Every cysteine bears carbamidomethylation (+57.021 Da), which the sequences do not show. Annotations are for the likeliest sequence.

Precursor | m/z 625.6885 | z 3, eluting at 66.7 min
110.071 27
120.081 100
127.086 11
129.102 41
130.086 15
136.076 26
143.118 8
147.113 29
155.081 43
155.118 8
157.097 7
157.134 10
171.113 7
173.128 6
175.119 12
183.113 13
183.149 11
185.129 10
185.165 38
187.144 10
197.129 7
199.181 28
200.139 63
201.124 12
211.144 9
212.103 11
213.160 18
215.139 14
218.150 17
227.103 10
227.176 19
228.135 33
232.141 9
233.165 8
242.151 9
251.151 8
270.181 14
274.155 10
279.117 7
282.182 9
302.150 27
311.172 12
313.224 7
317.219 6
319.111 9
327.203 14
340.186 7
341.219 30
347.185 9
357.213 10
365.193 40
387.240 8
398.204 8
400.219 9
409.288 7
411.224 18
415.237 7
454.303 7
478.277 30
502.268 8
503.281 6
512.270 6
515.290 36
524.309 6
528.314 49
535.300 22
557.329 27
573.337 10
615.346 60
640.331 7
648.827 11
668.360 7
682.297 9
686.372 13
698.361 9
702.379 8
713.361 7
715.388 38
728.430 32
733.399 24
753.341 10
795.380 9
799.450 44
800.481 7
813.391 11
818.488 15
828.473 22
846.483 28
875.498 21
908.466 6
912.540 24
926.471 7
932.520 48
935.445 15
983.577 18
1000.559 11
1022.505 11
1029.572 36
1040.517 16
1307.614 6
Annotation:
m/z 147.113: y1 +K
m/z 218.150: y2 +A
m/z 317.219: y3 +V
m/z 528.314: y5 +PN
m/z 615.346: y6 +S
m/z 728.430: y7 +L
m/z 875.498: y8 +F
m/z 932.520: y9 +G
m/z 1029.572: y10 +P
m/z 515.290: y10^2
m/z 228.135: b2 +NI
m/z 365.193: b3 +H
m/z 478.277: b4 +L
m/z 535.300: b5 +G
m/z 733.399: b7 +PT
m/z 846.483: b8 +L
m/z 1000.559: b10 +PG
m/z 129.102: y1-H2O
m/z 130.086: y1-NH3
m/z 201.124: y2-NH3
m/z 347.185: b3-H2O
m/z 715.388: b7-H2O
m/z 828.473: b8-H2O
m/z 200.139: a2
m/z 818.488: a8
m/z 127.086: int GP-CO
m/z 143.118: int LG-CO
m/z 155.081: int GP
m/z 171.113: int LG
m/z 183.149: int LP-CO
m/z 187.144: int TL-CO
m/z 197.129: int TL-H2O
m/z 211.144: int LP
m/z 212.103: int PN
m/z 215.139: int TL
m/z 251.151: int IH
m/z 302.150: int PGF
m/z 311.172: int PNV
m/z 398.204: int SPNV
m/z 415.237: int LPGF
m/z 502.268: int PGFLS
m/z 110.071: imm H
m/z 120.081: imm F
Proposed peptides:
1. NIHLGPTLPGFLSPNVAK | 0.99
PTMs: none
Calculated mass: 1874.0414 Da
Precursor mass error: +1.2 ppm
Bond coverage: 14 of 17
Residues the ladder does not order: N1-I2, P6-T7, P14-N15

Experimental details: enzyme=trypsin. Peptides were fragmented with HCD and the spectra were recorded on Orbitrap Exploris 480.